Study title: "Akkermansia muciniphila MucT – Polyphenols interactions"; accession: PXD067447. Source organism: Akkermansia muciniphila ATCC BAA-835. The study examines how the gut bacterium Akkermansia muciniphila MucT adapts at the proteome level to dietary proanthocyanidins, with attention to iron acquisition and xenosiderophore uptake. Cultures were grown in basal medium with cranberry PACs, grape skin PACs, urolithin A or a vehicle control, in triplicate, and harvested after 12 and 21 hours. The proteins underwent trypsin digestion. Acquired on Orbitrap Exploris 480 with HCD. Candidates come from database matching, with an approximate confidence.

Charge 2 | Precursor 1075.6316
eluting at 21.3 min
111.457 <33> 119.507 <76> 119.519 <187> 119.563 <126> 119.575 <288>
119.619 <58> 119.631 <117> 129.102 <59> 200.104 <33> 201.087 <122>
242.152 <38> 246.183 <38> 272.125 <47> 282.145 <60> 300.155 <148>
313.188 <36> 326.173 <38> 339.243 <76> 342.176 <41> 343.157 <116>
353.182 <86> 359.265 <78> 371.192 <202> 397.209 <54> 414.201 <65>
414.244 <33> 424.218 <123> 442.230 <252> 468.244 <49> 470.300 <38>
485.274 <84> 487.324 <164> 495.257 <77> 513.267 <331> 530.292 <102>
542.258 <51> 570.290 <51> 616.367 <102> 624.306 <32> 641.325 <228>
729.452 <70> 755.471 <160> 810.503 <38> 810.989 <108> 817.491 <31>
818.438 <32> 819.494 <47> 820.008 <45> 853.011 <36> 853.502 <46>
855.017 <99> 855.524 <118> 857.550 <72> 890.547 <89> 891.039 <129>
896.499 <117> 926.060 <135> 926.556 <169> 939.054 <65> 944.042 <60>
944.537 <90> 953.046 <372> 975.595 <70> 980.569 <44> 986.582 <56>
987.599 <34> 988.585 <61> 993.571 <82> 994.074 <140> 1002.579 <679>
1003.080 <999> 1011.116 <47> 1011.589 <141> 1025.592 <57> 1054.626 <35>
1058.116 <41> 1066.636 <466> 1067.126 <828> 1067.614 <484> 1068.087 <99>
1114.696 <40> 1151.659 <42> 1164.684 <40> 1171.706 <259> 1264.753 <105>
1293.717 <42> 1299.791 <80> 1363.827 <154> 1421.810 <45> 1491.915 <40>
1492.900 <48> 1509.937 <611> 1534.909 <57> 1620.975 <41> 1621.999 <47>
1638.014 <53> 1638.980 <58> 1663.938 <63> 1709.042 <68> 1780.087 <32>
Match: EAVAAAQPLKGKEKLEQLVK
Confidence: very strong
Mods: none | Molecular formula: C96H168N26O29 | Matched intensity: 73% | Bonds covered: 18 of 19 | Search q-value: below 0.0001 | From protein: Thioredoxin domain (Amuc_1841, B2UN47) | Protein positions: 155-174 | Taxon: Akkermansia muciniphila
Annotation: 129.102 -> y1-H2O, 200.104 -> int AQ, 201.087 -> b2, 242.152 -> int QL, 246.183 -> y2, 282.145 -> b3-H2O, 300.155 -> b3, 313.188 -> int AVAA, 342.176 -> int AAAQ, 353.182 -> b4-H2O, 359.265 -> y3, 371.192 -> b4, 424.218 -> b5-H2O, 442.230 -> b5, 470.300 -> y4-NH3, 485.274 -> a6, 487.324 -> y4, 495.257 -> b6-H2O, 513.267 -> b6, 616.367 -> y5, 624.306 -> b7-NH3, 641.325 -> b7, 729.452 -> y6, 755.471 -> y13²⁺, 810.503 -> y14-H2O²⁺, 810.989 -> y14-NH3²⁺, 819.494 -> y14²⁺, 855.017 -> y15²⁺, 855.524 -> y15²⁺ iso1, 857.550 -> y7, 890.547 -> y16²⁺, 896.499 -> b17²⁺, 926.060 -> y17²⁺, 926.556 -> y17²⁺ iso1, 944.042 -> b18-H2O²⁺, 944.537 -> b18-NH3²⁺, 953.046 -> b18²⁺, 975.595 -> y18²⁺, 986.582 -> y8, 993.571 -> b19-H2O²⁺, 994.074 -> b19-NH3²⁺, 1002.579 -> b19²⁺, 1003.080 -> b19²⁺ iso1, 1011.116 -> y19²⁺, 1066.636 -> precursor-H2O²⁺, 1067.126 -> precursor-NH3²⁺, 1114.696 -> y9, 1164.684 -> b12, 1171.706 -> y10, 1293.717 -> b13, 1299.791 -> y11, 1421.810 -> b14, 1491.915 -> y13-H2O, 1492.900 -> y13-NH3, 1509.937 -> y13, 1534.909 -> b15, 1620.975 -> y14-NH3, 1638.014 -> y14, 1663.938 -> b16, 1709.042 -> y15, 1780.087 -> y16